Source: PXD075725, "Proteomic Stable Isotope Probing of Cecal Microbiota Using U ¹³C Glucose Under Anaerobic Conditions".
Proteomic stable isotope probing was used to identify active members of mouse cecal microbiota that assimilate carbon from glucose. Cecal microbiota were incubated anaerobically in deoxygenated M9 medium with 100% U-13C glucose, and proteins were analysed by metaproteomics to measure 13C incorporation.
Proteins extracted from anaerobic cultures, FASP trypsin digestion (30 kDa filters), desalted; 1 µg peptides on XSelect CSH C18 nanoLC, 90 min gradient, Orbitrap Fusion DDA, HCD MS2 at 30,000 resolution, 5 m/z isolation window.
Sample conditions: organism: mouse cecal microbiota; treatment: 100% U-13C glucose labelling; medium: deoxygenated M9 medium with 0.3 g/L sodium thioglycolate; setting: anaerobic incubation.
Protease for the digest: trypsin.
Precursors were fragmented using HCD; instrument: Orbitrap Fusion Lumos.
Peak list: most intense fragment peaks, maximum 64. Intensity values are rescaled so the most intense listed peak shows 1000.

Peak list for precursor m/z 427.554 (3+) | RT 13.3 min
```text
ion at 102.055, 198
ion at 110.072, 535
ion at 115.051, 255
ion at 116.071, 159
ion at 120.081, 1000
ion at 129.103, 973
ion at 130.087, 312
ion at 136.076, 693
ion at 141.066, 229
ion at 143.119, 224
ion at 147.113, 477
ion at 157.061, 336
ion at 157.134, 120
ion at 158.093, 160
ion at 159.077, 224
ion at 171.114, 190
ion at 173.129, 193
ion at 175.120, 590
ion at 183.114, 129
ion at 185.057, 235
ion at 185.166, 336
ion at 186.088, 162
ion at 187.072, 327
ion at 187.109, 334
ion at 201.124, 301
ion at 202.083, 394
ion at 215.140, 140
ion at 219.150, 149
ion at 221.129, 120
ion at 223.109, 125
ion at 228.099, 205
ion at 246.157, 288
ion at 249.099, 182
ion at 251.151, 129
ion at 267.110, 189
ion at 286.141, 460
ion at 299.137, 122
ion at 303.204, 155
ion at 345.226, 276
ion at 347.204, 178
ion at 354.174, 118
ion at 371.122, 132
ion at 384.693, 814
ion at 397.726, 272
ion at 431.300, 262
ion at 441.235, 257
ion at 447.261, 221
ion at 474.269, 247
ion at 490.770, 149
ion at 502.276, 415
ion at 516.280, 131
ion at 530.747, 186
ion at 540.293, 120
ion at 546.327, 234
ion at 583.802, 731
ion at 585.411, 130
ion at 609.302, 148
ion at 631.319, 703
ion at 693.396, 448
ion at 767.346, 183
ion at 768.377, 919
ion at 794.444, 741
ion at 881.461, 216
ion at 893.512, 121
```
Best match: SNADVTFDKGVK (confidence 99%)
PTMs: none | Chemical formula: C55H89N15O20 | Theoretical neutral mass: 1279.6408 Da | Explained intensity: 34% | Bonds covered: 8 of 11 | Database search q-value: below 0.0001 | Residues the ladder does not order: S1-N2, A3-D4, G10-V11
Peaks accounted for: 120.081 -> immonium F | 129.103 -> y1-H2O | 130.087 -> y1-NH3 | 147.113 -> y1 | 185.057 -> b2-NH3 | 202.083 -> b2 | 286.141 -> int ADV | 303.204 -> y3 | 347.204 -> y6²⁺ | 371.122 -> b4-NH3 | 397.726 -> y7²⁺ | 431.300 -> y4 | 447.261 -> y8²⁺ | 540.293 -> y10²⁺ | 546.327 -> y5 | 693.396 -> y6 | 794.444 -> y7 | 893.512 -> y8